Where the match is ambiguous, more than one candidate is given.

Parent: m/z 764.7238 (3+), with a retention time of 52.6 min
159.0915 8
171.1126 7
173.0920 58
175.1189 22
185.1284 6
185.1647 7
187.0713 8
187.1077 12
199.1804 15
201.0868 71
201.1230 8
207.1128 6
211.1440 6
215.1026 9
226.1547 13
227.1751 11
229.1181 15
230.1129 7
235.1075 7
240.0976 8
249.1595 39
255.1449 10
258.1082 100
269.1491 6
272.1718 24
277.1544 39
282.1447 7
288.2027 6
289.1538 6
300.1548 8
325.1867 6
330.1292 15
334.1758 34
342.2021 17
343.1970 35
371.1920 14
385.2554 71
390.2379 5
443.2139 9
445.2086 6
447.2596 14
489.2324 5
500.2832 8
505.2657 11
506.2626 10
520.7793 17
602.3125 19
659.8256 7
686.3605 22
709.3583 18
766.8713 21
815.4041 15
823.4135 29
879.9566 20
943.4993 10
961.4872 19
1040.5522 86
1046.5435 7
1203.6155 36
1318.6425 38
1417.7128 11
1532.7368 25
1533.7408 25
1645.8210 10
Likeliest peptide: AEGLYLIDVDYPKEWDLPR
Estimated confidence: 0.99
Formula: C107H158N24O32; Error: +0.9 ppm; Matched intensity: 94%; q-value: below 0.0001; Species: Aliivibrio salmonicida
Labelled peaks: Imm-W = 159.0915; internal GL = 171.1126; a2 = 173.0920; y1 = 175.1189; internal EG = 187.0713; internal DV-CO = 187.1077; internal LI-CO = 199.1804; b2 = 201.0868; internal ID-CO = 201.1230; internal LP = 211.1440; internal DV = 215.1026; internal PK = 226.1547; internal LI = 227.1751; internal ID = 229.1181; a3 = 230.1129; b3-H2O = 240.0976; internal LY-CO = 249.1595; y2-NH3 = 255.1449; b3 = 258.1082; y2 = 272.1718; internal LY = 277.1544; internal EGL-H2O = 282.1447; internal EGL = 300.1548; internal DVD = 330.1292; internal GLY = 334.1758; internal LID = 342.2021; a4 = 343.1970; b4 = 371.1920; y3 = 385.2554; internal LYL = 390.2379; internal IDVD = 443.2139; internal GLYL = 447.2596; y4 = 500.2832; internal YLID = 505.2657; y8++ = 520.7793; y9++ = 602.3125; y10++ = 659.8256; y5 = 686.3605; y11++ = 709.3583; y12++ = 766.8713; y6 = 815.4041; y13++ = 823.4135; y14++ = 879.9566; y7 = 943.4993; y15++ = 961.4872; y8 = 1040.5522; y17++ = 1046.5435; y9 = 1203.6155; y10 = 1318.6425; y11 = 1417.7128; y12 = 1532.7368; y12 isotope = 1533.7408; y13 = 1645.8210

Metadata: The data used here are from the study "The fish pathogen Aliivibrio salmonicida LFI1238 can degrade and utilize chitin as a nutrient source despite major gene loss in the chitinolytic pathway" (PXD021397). Derived from Aliivibrio salmonicida LFI1238. Recorded for this sample: strain: LFI1238; medium: minimal medium with 1% beta-chitin as sole carbon source; time: mid-exponential phase. The digestion used trypsin. Instrument and fragmentation method: Q Exactive, HCD.